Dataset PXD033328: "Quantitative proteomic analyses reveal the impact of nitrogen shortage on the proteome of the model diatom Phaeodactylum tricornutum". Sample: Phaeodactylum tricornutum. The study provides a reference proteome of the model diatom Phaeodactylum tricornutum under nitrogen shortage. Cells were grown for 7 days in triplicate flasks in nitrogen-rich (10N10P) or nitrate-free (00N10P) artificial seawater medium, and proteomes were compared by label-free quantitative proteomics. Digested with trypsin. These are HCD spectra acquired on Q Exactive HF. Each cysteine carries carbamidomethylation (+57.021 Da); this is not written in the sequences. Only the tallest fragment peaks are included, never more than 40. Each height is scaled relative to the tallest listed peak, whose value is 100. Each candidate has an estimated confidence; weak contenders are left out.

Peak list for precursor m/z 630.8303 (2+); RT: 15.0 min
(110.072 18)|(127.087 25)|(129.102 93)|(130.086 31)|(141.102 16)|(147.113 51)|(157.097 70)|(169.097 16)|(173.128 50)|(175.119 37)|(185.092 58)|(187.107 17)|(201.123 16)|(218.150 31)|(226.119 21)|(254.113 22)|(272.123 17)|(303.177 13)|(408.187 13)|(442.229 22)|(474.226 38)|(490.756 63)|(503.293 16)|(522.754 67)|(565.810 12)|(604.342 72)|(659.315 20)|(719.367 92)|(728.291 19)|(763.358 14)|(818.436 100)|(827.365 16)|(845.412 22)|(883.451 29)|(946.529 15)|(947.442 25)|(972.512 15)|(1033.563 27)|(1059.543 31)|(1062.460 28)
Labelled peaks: y1 +R = 175.12 | y2 +Q = 303.18 | y4 +TV = 503.29 | y5 +T = 604.34 | y6 +D = 719.37 | y7 +V = 818.44 | y8 +K = 946.53 | y9 +S = 1033.56 | y10++ +P = 565.81
Peptide call: (carb)-SPSKVDTTVQR (favoured, 65%); SPSK(carb)VDTTVQR (outside chance, 25%)
Protein match: phosphogluconate dehydrogenase (NADP(+)-dependent, decarboxylating) (PTTT1_LOCUS53780, A0A8J9T7Q1); Residues: 13-23; Organism: Phaeodactylum tricornutum; Neutral mass: 1259.646 Da